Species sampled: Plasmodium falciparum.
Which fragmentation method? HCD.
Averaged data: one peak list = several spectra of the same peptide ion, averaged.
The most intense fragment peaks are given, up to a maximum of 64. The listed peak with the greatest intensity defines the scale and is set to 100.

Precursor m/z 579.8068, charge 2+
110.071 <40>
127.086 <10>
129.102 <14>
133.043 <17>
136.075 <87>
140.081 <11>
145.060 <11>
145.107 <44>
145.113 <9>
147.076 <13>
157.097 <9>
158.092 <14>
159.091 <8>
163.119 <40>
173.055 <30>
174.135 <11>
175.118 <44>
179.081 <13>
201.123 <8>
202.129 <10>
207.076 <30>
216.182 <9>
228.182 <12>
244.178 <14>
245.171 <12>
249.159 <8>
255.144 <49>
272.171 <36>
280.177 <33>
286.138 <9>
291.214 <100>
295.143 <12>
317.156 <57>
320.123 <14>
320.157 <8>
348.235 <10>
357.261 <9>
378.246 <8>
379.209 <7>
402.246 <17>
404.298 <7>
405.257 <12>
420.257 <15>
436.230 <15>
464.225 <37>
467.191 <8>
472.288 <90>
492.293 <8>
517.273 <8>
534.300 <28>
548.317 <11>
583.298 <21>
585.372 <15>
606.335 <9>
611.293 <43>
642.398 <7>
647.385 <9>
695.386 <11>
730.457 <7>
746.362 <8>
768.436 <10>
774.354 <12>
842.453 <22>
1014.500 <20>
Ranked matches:
1. [+144.1021]-GDFFYIPR (very strong)
Mods: an iTRAQ 4-plex tag on the N-terminus
Calculated monoisotopic mass: 1157.5991 Da
Intensity explained: 40%
Bonds covered: 7 of 7
Ion assignments:
mz,ion
136.075,Y immonium
317.156,b2
255.144,y2-NH3
175.118,y1
145.107,whole tag
611.293,b4
464.225,b3
272.171,y2
842.453,y6
583.298,a4
436.230,a3
158.092,y1-NH3
774.354,b5
548.317,y4
174.135,a1
695.386,y5
202.129,b1
746.362,a5